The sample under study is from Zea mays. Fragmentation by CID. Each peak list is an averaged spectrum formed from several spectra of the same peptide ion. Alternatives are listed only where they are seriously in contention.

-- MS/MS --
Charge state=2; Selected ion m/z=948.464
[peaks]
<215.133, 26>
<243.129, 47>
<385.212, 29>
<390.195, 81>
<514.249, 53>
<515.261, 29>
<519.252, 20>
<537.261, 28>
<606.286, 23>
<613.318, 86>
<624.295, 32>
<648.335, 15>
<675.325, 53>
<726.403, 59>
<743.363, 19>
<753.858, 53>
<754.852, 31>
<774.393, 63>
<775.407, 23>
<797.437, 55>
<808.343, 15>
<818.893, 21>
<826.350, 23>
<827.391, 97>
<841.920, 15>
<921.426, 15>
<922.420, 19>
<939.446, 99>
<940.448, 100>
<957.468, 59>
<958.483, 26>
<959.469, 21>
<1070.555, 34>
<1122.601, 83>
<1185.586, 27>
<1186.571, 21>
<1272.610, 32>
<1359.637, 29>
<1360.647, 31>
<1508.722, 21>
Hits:
1) ELFFSSDLC(cam)AIVEHTK (confidence 99%)
Elemental formula: C85H130N20O27S
Calculated mass: 1894.9135 Da
Bond coverage: 12 of 15
Residues whose order the peaks leave open: E1-L2, H14-K16
Peaks accounted for: [(215.133, "a2"), (243.129, "b2"), (385.212, "y3"), (390.195, "b3"), (514.249, "y4"), (515.261, "y4 isotope"), (519.252, "b4-H2O"), (537.261, "b4"), (606.286, "b5-H2O"), (613.318, "y5"), (624.295, "b5"), (726.403, "y6"), (753.858, "y13^2"), (797.437, "y7"), (808.343, "b7-H2O"), (818.893, "y14-NH3^2"), (826.350, "b7"), (827.391, "y14^2"), (921.426, "b8-H2O"), (939.446, "b8"), (940.448, "y8-NH3"), (957.468, "y8"), (958.483, "y8 isotope"), (1070.555, "y9"), (1185.586, "y10"), (1186.571, "y10 isotope"), (1272.610, "y11"), (1359.637, "y12"), (1360.647, "y12 isotope")]